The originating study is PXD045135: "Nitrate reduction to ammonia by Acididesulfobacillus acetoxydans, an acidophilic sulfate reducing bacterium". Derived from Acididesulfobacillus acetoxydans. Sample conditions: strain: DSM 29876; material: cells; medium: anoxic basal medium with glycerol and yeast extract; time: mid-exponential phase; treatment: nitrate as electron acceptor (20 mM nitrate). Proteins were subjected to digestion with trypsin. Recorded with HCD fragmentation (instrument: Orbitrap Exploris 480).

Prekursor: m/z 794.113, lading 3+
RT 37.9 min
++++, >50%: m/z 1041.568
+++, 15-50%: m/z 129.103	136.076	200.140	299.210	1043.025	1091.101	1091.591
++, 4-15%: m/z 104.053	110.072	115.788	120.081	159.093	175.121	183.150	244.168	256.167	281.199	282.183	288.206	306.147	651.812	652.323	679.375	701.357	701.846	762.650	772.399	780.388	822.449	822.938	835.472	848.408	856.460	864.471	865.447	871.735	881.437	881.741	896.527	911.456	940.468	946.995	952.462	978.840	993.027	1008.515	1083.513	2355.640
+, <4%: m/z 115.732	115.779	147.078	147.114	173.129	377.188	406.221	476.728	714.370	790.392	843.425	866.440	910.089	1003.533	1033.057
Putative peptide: AKVPLLDRGYLFGDGVYEVLR (very likely)
Theoretical neutral mass: 2379.2951 Da; Bond coverage: 8 of 20; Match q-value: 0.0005; Source protein: D-alanine aminotransferase (DEACI_1381, A0A8S0VWN3); Protein positions: 17-37; Protein's organism: Acididesulfobacillus acetoxydans; Precursor neutral mass: 2379.317 Da
Explained peaks:
imm F: 120.081
imm Y: 136.076
y1: 175.121
b2: 200.140
b3-H2O: 281.199
b3-NH3: 282.183
y2: 288.206
b3: 299.210
y5: 679.375
y14 2+: 822.449
y7: 835.472
y17 2+: 993.027
y18-NH3 2+: 1033.057
y18 2+: 1041.568
y19 2+: 1091.101